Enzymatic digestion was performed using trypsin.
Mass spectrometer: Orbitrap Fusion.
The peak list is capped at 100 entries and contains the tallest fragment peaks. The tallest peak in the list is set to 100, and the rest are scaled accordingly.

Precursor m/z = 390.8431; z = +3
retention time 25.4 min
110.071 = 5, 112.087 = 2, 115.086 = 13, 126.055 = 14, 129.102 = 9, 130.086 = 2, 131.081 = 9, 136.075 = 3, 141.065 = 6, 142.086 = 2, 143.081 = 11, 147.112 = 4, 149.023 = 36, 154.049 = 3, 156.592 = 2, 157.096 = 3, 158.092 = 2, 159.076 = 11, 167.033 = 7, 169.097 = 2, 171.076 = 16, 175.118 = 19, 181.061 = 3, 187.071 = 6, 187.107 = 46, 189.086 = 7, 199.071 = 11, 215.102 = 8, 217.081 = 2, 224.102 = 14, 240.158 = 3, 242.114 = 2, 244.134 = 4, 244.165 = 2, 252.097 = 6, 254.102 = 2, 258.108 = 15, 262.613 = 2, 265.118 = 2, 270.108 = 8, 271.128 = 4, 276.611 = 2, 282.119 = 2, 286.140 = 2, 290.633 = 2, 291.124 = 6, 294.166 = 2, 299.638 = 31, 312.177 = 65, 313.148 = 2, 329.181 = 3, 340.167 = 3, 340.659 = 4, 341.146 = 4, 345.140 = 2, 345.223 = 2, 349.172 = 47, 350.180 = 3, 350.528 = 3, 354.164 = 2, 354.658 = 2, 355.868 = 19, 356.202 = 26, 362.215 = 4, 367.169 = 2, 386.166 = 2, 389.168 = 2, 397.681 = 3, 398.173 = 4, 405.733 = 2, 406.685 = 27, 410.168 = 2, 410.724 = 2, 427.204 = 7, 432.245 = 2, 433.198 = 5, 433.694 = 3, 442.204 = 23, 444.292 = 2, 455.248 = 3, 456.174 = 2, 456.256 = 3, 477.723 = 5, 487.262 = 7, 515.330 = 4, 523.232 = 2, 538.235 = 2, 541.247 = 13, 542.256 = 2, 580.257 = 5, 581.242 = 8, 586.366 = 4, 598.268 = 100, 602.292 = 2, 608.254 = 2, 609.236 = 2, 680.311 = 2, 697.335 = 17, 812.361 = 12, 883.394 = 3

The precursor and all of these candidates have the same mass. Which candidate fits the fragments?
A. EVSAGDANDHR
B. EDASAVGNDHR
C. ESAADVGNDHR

Pick C, ESAADVGNDHR.

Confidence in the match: 99%
Fragment assignments: 110.071 H immonium, 112.087 R-NH3 immonium, 115.086 internal AA-CO, 129.102 internal VG-CO, 131.081 internal SA-CO, 141.065 internal SA-H2O, 143.081 internal AA, 156.592 y2(2+), 157.096 internal VG, 158.092 y1-NH3, 159.076 internal SA, 175.118 y1, 187.071 internal AD, 187.107 internal DV-CO, 189.086 a2, 199.071 b2-H2O, 215.102 internal DV, 217.081 b2, 258.108 internal AAD, 262.613 y4-NH3(2+), 270.108 b3-H2O, 271.128 y4(2+), 286.140 internal ADV, 290.633 y5-H2O(2+), 291.124 y5-NH3(2+), 294.166 y2-H2O, 299.638 y5(2+), 312.177 y2, 340.167 y6-H2O(2+), 340.659 y6-NH3(2+), 341.146 b4-H2O, 345.140 internal SAAD, 349.172 y6(2+), 386.166 internal DVGN, 397.681 y7-H2O(2+), 398.173 y7-NH3(2+), 406.685 y7(2+), 427.204 y3, 433.198 y8-H2O(2+), 433.694 y8-NH3(2+), 442.204 y8(2+), 456.174 b5-H2O, 477.723 y9(2+), 523.232 y4-H2O, 541.247 y4, 580.257 y5-H2O, 581.242 y5-NH3, 598.268 y5, 680.311 y6-NH3, 697.335 y6, 812.361 y7, 883.394 y8
Further peaks fit a co-eluting peptide: GGM[+15.9949]TSHAAVVAR, 3+, precursor 391.53. Ions: 345.223 y3, 444.292 y4, 515.330 y5, 586.366 y6